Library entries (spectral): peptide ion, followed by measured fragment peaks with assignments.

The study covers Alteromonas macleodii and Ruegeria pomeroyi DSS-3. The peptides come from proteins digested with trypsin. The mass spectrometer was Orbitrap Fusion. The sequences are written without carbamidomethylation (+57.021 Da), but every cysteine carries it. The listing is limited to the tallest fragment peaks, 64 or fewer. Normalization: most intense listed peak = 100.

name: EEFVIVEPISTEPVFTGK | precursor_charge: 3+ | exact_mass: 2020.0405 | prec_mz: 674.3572
- (155.081,13)
- (157.133,94)
- (159.091,16)
- (169.133,14)
- (171.076,17)
- (175.119,47)
- (183.149,55)
- (185.128,40)
- (185.164,38)
- (197.128,25)
- (201.123,17)
- (204.134,14) "y2"
- (211.144,19)
- (213.086,14)
- (213.160,28)
- (219.149,13)
- (229.116,16)
- (231.096,18) "a2"
- (241.082,13) "b2-H2O"
- (242.149,13)
- (259.092,31) "b2"
- (272.171,13)
- (305.183,28) "y3"
- (360.156,12)
- (388.149,24) "b3-H2O"
- (406.161,28) "b3"
- (416.262,28)
- (452.251,28) "y4"
- (459.224,18)
- (487.215,23) "b4-H2O"
- (503.243,14)
- (505.228,26) "b4"
- (545.304,25)
- (588.325,14) "y11^2"
- (616.341,24)
- (617.336,13)
- (618.311,18) "b5"
- (648.372,81) "y6"
- (717.386,52) "b6"
- (736.377,19)
- (789.418,30)
- (798.893,13)
- (824.929,17)
- (825.434,19)
- (828.424,15) "b7-H2O"
- (845.448,32)
- (846.438,28) "b7"
- (848.433,18)
- (858.410,20)
- (859.424,16)
- (868.454,34)
- (868.949,47)
- (878.461,12) "y8"
- (879.442,17)
- (905.941,28)
- (909.972,16)
- (918.975,100)
- (950.460,34)
- (951.449,17)
- (965.490,58) "y9"
- (1035.556,26)
- (1063.547,18)
- (1175.628,17) "y11"
- (1176.625,22) "y11 isotope"
END
Confidence: 90%

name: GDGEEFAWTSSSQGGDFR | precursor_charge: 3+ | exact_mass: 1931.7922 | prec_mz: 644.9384
- (156.077,4)
- (158.092,7) "y1-NH3"
- (159.076,6) "internal GE-CO"
- (159.091,29) "imm(W)"
- (169.133,24)
- (171.077,6) "internal TS-H2O"
- (173.055,13) "b2"
- (175.071,5) "internal SS"
- (175.119,27) "y1"
- (183.149,15)
- (185.164,8)
- (187.071,19) "internal GE"
- (187.087,7)
- (189.087,5) "internal TS"
- (197.128,25)
- (211.144,25)
- (213.159,5)
- (214.118,9)
- (216.097,7) "internal SQ"
- (219.112,4) "y3^2"
- (228.134,10)
- (230.077,10) "b3"
- (249.123,5) "internal EF-CO"
- (258.126,8)
- (277.118,5) "internal EF"
- (284.087,6)
- (299.171,5)
- (305.161,5) "y2-NH3"
- (310.212,34)
- (313.112,7)
- (316.112,9) "internal GEE"
- (322.187,100) "y2"
- (330.143,4)
- (341.109,10) "b4-H2O"
- (359.120,5) "b4"
- (375.234,11)
- (423.294,6)
- (494.234,8) "y4"
- (534.231,6) "y5-NH3"
- (551.257,65) "y5"
- (561.298,8)
- (587.297,6)
- (587.800,16)
- (650.294,13)
- (660.364,5)
- (662.287,14) "y6-NH3"
- (679.316,22) "y6"
- (688.258,7) "b7-H2O"
- (706.265,6) "b7"
- (765.318,22)
- (766.338,36)
- (853.379,20) "y8"
- (864.385,27)
- (876.453,6)
- (904.394,4)
- (940.411,24) "y9"
- (977.468,30)
- (978.473,34)
- (1005.440,4)
- (1041.458,14) "y10"
- (1060.555,5)
- (1076.541,12)
- (1077.539,20)
- (1174.588,5)
END
Confidence: 99%